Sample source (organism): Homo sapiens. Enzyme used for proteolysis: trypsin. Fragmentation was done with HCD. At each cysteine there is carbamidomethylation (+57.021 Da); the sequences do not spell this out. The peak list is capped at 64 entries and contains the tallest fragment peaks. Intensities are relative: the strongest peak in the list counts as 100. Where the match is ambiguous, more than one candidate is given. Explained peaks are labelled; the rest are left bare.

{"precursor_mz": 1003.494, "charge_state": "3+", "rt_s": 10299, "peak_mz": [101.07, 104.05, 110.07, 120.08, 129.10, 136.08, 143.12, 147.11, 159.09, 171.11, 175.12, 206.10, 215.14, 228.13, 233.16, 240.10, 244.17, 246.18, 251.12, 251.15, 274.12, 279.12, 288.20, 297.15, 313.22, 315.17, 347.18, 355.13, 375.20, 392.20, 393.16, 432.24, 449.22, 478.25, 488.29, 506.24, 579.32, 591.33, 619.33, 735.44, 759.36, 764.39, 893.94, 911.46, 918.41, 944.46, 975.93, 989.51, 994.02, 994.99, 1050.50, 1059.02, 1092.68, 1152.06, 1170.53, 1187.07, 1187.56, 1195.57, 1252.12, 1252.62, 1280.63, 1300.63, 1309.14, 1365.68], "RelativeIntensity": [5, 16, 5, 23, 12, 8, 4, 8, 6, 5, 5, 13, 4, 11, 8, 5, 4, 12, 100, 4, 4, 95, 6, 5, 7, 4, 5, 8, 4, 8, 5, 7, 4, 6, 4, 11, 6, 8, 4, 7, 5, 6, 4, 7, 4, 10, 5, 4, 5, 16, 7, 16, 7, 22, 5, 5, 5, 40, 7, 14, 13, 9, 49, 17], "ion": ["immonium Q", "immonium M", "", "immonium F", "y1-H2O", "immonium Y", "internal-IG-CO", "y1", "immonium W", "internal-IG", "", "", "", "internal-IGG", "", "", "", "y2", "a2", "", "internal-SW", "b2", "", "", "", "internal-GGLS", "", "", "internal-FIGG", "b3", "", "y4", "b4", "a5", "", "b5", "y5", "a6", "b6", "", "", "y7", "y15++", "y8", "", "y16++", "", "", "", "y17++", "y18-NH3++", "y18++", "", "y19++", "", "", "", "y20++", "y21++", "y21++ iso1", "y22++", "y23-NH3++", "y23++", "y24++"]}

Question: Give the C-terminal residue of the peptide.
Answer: That is lysine (K).

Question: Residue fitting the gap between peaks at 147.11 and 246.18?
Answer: A difference of 99.07 is observed; it matches valine (V), residue mass 99.07.

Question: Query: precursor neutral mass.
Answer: Evaluating 3 × (m/z − 1.00728) gives 3007.460 Da.

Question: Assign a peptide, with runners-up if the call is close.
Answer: MFIGGLSWQTTQEGLREYFGQFGEVK [near certain]

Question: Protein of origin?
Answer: RNA-binding protein Musashi homolog 1 (MSI1, O43347), residues 22 to 47.

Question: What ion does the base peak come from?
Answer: The ion at m/z 251.12 is a2, corresponding to the first 2 residues (MF), charge 1+, minus CO.